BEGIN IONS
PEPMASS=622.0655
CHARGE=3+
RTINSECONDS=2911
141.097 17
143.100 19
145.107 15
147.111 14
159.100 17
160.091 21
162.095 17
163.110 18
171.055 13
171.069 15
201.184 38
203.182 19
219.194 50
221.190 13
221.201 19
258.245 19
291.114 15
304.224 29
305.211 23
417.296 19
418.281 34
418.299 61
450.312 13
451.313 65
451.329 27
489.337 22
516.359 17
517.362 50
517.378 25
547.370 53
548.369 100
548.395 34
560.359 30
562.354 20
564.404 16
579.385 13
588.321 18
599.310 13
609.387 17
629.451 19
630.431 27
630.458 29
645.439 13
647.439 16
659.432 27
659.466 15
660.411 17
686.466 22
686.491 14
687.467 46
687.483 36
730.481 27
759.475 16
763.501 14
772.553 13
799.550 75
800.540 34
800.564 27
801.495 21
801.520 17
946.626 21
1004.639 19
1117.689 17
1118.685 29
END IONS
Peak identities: {"451.31": "y1", "548.37": "y2", "647.44": "y3", "418.30": "b1", "517.36": "b2", "630.46": "b3", "687.47": "b4", "800.56": "b5", "1004.64": "b7", "1118.69": "b8", "772.55": "a5", "305.21": "intact tag"}
Peptide matches:
- [iTRAQ8plex]-IVIGLFGNVVPK[iTRAQ8plex] - 99%
Chemical formula: C75[13C]14H150N20[15N]2O20; Error: -3.2 ppm; Intensity explained: 29%; Cleavages seen: 10 of 11; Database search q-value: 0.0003; Source protein: Peptidyl-prolyl cis-trans isomerase C (Ppic, P30412); Position in protein: 54-65; Protein's organism: Mus musculus

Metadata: Taxonomy: Mus musculus. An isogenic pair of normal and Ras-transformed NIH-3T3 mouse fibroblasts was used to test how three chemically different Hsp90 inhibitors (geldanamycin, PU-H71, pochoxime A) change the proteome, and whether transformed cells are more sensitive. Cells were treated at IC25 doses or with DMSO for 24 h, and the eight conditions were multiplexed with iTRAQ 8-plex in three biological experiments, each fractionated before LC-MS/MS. Recorded for this sample: material: cultured fibroblast cells; time: 24 h treatment; medium: DMEM with 10% fetal bovine serum; mixed in run: normal NIH-3T3 and Ras-transformed NIH-3T3 cells treated with vehicle (DMSO), geldanamycin, PU-H71 or pochoxime A. The peptides result from digestion with trypsin. MS instrument: TripleTOF 5600.